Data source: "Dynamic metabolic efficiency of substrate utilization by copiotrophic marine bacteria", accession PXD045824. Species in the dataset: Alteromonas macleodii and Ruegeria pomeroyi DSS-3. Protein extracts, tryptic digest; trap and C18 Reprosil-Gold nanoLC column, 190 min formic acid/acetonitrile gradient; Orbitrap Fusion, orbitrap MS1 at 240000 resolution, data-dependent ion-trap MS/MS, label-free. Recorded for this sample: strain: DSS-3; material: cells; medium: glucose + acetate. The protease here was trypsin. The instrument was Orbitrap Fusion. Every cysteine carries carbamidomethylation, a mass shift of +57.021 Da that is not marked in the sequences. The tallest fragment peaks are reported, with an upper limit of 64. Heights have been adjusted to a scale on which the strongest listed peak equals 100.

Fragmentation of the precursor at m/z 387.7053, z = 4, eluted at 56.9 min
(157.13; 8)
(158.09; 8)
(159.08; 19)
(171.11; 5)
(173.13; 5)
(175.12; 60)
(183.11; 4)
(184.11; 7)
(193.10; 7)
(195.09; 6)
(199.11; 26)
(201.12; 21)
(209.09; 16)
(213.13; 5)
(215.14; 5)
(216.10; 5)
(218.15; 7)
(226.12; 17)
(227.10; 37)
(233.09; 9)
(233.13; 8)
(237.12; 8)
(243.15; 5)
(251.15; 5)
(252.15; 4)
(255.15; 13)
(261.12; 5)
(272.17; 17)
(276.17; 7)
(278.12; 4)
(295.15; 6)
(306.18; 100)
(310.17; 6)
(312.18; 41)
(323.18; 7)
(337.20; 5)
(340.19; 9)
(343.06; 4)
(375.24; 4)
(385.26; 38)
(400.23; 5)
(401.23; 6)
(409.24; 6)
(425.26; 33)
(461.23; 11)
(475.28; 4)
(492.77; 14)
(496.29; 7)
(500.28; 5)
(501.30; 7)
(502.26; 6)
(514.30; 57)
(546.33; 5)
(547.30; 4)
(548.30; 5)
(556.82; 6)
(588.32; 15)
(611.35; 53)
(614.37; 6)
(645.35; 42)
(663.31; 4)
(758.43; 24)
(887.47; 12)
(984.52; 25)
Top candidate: GTYNKPELGYLHR
Posterior probability: 99%
Formula: C70H106N20O20
Precursor error: +1.8 ppm
Share of listed intensity explained: 35%
Cleavages seen: 10 of 12
Protein match: [acyl-carrier-protein] S-malonyltransferase (SPO0586, Q5LVV9)
Residues the ladder does not order: G1-T2, Y3-N4
Peaks accounted for:
mz,ion
158.09,y1-NH3
159.08,b2
175.12,y1
213.13,y3++
295.15,y2-NH3
312.18,y2
323.18,y5++
340.19,int PEL
425.26,y3
492.77,y8++
548.30,y9-NH3++
556.82,y9++
588.32,y4
645.35,y5
758.43,y6
887.47,y7
984.52,y8